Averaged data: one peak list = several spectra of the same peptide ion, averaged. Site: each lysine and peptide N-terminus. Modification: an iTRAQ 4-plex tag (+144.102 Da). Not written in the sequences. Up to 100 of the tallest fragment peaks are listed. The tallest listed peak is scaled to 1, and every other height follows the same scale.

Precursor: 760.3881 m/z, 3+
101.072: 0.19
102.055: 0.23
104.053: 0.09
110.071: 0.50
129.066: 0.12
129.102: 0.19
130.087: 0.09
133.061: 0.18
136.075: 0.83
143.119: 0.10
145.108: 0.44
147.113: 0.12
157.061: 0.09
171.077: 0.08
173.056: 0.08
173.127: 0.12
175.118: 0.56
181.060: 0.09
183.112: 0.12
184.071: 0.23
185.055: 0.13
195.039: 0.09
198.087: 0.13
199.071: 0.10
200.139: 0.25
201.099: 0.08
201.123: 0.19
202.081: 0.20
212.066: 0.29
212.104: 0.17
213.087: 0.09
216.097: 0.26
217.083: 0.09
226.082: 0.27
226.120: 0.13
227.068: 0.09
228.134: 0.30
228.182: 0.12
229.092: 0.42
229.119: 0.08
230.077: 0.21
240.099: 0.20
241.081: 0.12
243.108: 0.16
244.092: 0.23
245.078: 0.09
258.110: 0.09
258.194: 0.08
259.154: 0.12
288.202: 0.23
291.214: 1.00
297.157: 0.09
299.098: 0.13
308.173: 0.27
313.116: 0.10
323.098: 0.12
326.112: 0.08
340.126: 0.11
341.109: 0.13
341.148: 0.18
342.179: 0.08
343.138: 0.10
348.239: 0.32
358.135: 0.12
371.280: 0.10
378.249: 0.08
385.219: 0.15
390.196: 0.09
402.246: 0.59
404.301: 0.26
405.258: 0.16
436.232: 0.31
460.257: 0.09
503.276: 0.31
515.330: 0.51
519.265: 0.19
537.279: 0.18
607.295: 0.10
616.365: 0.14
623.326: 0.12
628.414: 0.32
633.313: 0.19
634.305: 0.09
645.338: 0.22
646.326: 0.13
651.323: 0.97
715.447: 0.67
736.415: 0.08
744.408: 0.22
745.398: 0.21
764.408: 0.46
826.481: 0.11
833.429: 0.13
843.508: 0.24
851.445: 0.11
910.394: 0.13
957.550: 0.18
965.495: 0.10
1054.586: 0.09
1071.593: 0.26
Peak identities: Imm-Q 101.072, Imm-E 102.055, Imm-Y 136.075, tag ion 145.108, y1 175.118, y2 288.202, b1 308.173, internal-NNE-H2O 340.126, internal-NNE 358.135, y3-NH3 385.219, y3 402.246, b2 436.232, y4 515.330, b3-H2O 519.265, b3 537.279, a4 623.326, y5 628.414, b4-H2O 633.313, b4-H2O+i 634.305, b4 651.323, y6 715.447, a5 736.415, b5 764.408, y7-NH3 826.481, b6-H2O 833.429, y7 843.508, b6 851.445, y8 957.550, y9 1071.593
Candidate sequences:
#1 YQTNISNNENNQSLLNIR (confident, 99%)
Matched intensity: 43%; Order taken from the database: N7-E9

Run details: Sample: Plasmodium falciparum. Fragmented by HCD.